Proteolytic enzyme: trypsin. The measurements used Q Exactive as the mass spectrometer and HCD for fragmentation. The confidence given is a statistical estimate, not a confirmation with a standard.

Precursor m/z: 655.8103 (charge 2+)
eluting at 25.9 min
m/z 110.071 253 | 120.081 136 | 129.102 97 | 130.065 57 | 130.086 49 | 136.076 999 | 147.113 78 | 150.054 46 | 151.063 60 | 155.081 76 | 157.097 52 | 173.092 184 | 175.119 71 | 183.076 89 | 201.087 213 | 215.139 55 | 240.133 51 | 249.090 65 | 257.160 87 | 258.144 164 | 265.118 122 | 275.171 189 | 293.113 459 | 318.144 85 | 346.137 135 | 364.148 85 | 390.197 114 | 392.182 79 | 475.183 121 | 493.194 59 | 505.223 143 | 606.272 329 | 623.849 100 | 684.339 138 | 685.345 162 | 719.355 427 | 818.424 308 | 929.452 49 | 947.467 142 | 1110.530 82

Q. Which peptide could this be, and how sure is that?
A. EAYEVLTDDQK
Chance of being right: 99%
Alternatives: none close

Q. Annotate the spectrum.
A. {"y1-H2O": 129.102, "y1-NH3": 130.086, "immonium Y": 136.076, "y1": 147.113, "a2": 173.092, "b2-H2O": 183.076, "b2": 201.087, "int(LT)": 215.139, "y2-H2O": 257.160, "y2-NH3": 258.144, "int(YE-CO)": 265.118, "y2": 275.171, "int(YE)": 293.113, "b3-H2O": 346.137, "b3": 364.148, "y3": 390.197, "int(YEV)": 392.182, "b4-H2O": 475.183, "b4": 493.194, "y4": 505.223, "y5": 606.272, "y6": 719.355, "y7": 818.424, "y8-H2O": 929.452, "y8": 947.467, "y9": 1110.530}

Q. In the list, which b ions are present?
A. b2, b3 and b4.

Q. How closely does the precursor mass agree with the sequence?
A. The calculated m/z equals 655.8092; accordingly, the error equals +1.7 ppm.

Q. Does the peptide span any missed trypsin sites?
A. No.